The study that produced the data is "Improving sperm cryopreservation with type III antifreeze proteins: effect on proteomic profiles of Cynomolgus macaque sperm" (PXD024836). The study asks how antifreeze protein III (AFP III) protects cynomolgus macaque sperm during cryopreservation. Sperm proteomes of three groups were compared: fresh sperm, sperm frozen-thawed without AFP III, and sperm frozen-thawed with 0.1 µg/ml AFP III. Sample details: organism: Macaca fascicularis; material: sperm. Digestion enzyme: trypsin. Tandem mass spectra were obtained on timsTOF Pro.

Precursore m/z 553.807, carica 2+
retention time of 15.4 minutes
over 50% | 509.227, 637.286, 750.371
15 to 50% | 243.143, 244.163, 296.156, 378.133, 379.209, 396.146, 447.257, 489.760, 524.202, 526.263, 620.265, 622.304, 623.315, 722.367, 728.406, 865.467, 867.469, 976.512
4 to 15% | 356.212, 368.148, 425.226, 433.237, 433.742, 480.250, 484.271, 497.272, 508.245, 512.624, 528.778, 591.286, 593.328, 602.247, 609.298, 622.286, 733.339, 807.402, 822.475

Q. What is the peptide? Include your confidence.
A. {"LQHEELLPK": "99%"}

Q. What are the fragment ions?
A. 244.163 y2; 356.212 ELL internal; 378.133 HEE-H2O internal; 396.146 HEE internal; 433.237 y7²⁺; 480.250 a4; 508.245 b4; 509.227 HEEL internal; 524.202 QHEE internal; 620.265 b5-NH3; 637.286 b5; 728.406 y6; 733.339 b6-NH3; 750.371 b6; 865.467 y7

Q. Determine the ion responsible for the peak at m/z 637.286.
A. At m/z 637.286: b5, corresponding to the first 5 residues (LQHEE), charge 1+.

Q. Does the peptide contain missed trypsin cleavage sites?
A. None present.